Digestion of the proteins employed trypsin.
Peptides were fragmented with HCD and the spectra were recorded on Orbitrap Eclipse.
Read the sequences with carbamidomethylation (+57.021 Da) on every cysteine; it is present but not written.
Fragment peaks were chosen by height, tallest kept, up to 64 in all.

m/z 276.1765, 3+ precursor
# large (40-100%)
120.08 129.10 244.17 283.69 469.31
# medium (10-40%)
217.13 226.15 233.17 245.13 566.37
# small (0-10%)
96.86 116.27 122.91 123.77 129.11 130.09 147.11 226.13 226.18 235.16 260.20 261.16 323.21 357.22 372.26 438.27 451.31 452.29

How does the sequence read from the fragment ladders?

Precursor (3+) at m/z 276.1765: neutral mass 825.508 Da.

y series | from C-terminus | start H2O + H+ (19.018):
y1 147.11: +128.09 = K
y2 244.17: +97.06 = P
y3 372.26: +128.09 = K
y4 469.31: +97.05 = P
y5 566.37: +97.06 = P
Subtract the last y ion from the whole peptide (MH+): 260.14 = possibly F + L/I (order not shown)

So far the sequence reads {260.14}PPKPK, with masses in place of the unread parts.

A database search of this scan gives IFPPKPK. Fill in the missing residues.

260.14: IF, 260.152 by calculation
Whole peptide: calculated 825.511 Da, measured 825.508.

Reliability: confident
Explained peaks: F immonium (120.08); y5(2+) (283.69); y4 (469.31); y2 (244.17); y1-H2O (129.10); a2 (233.17); y2-H2O (226.15); internal-FP-CO (217.13); y5 (566.37); internal-FP (245.13); y1 (147.11); internal-PPK (323.21); y6(2+) (357.22); b2 (261.16); y4(2+) (235.16); y4-NH3 (452.29); y3 (372.26); y1-NH3 (130.09)